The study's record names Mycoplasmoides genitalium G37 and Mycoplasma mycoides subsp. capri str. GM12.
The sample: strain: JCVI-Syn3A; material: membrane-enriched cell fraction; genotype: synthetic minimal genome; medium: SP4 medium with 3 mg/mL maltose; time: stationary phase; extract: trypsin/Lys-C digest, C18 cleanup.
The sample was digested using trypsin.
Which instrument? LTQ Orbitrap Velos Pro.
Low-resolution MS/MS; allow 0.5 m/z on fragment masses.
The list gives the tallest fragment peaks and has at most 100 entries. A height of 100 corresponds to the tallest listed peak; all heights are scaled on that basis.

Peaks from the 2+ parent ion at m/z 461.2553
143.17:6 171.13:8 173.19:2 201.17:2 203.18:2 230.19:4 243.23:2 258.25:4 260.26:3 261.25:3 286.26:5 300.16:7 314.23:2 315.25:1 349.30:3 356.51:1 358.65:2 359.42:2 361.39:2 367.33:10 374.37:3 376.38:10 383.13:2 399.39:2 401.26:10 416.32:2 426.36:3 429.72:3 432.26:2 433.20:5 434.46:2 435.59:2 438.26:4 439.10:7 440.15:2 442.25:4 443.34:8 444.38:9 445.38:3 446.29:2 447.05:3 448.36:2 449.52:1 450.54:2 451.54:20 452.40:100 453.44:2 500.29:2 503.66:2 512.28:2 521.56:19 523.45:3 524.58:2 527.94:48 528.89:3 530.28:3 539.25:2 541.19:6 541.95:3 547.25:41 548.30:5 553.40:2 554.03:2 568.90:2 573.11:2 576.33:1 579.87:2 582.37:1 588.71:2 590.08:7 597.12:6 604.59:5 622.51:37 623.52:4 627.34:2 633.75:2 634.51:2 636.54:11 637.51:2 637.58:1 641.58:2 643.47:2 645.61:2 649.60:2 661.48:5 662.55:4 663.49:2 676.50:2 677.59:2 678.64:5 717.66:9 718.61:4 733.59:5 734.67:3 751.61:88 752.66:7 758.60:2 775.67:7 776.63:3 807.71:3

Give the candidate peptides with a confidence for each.
GLETFNIK
Reliability: near certain, 99%

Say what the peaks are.
mz,ion
143.17,a2
171.13,b2
260.26,y2
300.16,b3
367.33,y6-H2O^2+
374.37,y3
376.38,y6^2+
401.26,b4
452.40,precursor-H2O^2+
521.56,y4
622.51,y5
623.52,y5 13C
733.59,y6-H2O
734.67,y6-H2O 13C
751.61,y6
752.66,y6 13C
775.67,b7
776.63,b7 13C

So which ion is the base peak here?
Ion: precursor-H2O^2+. m/z: 452.40. Corresponds to the whole peptide after loss of water.

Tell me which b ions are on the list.
b2, b3, b4 and b7.

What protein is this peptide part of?
ABC transporter family protein (TS59_0010, A0AAE2JT38, Mycoplasma mycoides), residues 284 to 291.

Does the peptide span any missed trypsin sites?
There are none.